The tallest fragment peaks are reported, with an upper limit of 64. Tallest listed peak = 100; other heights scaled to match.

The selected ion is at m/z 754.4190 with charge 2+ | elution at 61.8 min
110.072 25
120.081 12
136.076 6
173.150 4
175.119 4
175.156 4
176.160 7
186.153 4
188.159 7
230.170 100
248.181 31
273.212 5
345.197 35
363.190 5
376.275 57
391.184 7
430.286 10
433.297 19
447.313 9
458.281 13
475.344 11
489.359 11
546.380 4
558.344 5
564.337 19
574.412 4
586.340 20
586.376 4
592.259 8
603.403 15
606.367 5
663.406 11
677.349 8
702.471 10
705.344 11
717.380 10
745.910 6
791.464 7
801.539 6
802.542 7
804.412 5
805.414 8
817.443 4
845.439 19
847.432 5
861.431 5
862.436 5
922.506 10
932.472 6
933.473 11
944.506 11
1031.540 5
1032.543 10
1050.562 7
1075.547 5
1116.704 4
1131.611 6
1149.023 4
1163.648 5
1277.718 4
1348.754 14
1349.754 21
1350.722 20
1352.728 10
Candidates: {"[+229.1629]-DIQMQVMGK[+229.1629]": "99%"}
Formula: C59[13C]8H116N14[15N]2O18S2
Calculated monoisotopic mass: 1506.8304 Da
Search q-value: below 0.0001
Precursor neutral mass: 1506.823 Da
Order not fixed by the main ion series: none
Explained peaks:
- 376.275: y1
- 433.297: y2
- 564.337: y3
- 663.406: y4
- 791.464: y5
- 922.506: y6
- 1050.562: y7
- 1163.648: y8
- 345.197: b1
- 458.281: b2
- 586.340: b3
- 717.380: b4
- 845.439: b5
- 944.506: b6
- 1075.547: b7
- 430.286: a2
- 558.344: a3
- 817.443: a5
- 745.910: precursor-NH3(2+)
- 230.170: whole tag

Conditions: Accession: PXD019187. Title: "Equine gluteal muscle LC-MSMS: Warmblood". Species of origin: Equus caballus. The digesting enzyme was trypsin. Mass spectrometer used: Q Exactive HF.